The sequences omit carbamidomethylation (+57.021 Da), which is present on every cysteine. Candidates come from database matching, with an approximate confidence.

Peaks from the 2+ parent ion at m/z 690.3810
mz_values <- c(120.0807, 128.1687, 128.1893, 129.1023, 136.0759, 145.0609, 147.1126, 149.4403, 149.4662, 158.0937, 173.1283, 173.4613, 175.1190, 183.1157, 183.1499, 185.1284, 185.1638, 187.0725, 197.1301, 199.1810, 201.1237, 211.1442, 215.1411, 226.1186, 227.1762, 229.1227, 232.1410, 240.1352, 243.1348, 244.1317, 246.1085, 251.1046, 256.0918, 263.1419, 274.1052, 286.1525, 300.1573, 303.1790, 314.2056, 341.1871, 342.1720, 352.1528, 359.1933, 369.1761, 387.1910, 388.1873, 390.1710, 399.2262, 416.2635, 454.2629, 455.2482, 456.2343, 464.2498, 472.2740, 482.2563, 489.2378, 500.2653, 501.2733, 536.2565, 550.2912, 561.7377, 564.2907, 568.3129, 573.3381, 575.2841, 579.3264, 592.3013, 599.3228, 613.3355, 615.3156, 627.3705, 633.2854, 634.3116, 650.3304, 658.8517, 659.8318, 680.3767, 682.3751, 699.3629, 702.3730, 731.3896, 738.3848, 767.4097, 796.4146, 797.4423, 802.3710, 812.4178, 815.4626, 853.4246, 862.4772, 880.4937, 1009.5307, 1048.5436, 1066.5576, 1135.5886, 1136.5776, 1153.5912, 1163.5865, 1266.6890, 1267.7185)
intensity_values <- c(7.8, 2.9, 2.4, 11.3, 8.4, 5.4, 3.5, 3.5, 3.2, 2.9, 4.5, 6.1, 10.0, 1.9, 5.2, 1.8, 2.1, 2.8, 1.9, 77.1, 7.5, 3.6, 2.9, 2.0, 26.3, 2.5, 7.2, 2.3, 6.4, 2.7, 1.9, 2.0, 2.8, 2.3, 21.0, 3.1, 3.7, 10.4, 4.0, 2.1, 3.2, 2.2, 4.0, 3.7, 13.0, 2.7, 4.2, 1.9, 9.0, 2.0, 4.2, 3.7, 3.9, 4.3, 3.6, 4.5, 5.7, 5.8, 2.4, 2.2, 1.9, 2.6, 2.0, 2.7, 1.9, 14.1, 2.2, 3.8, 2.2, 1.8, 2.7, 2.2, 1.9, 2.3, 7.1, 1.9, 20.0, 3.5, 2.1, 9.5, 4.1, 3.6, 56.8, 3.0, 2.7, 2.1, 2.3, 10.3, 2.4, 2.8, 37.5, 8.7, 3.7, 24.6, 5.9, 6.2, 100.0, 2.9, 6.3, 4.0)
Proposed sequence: LLSGELSTYLAGR [high, 99%]
PTMs: none | Monoisotopic mass: 1378.7456 Da | Precursor error: +1.3 ppm | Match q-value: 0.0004
Fragment ions: 1153.5912 -> y11; 199.1810 -> a2; 767.4097 -> y7; 880.4937 -> y8; 227.1762 -> b2; 1066.5576 -> y10; 274.1052 -> internal SGE; 680.3767 -> y6; 579.3264 -> y5; 387.1910 -> internal LSGE; 303.1790 -> y3; 175.1190 -> y1; 416.2635 -> y4; 1009.5307 -> y9; 136.0759 -> Imm-Y; 201.1237 -> internal LS; 232.1410 -> y2; 243.1348 -> internal EL; 1266.6890 -> y12; 1136.5776 -> y11-NH3; 1135.5886 -> y11-H2O; 145.0609 -> internal SG; 173.1283 -> internal LS-CO; 314.2056 -> b3; 300.1573 -> internal GEL; 1048.5436 -> y10-H2O; 482.2563 -> b5-H2O; 682.3751 -> b7-H2O; 286.1525 -> y3-NH3; 158.0937 -> y1-NH3; 215.1411 -> internal EL-CO; 256.0918 -> internal SGE-H2O; 862.4772 -> y8-H2O; 187.0725 -> internal GE; 352.1528 -> internal STY; 183.1157 -> internal LS-H2O; 185.1284 -> internal LA

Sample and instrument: Sampled organism(s): Fusobacterium nucleatum subsp. nucleatum ATCC 23726. Recorded for this sample: strain: ATCC 23726. enzyme=trypsin. How were the spectra acquired? On Orbitrap Fusion, using HCD.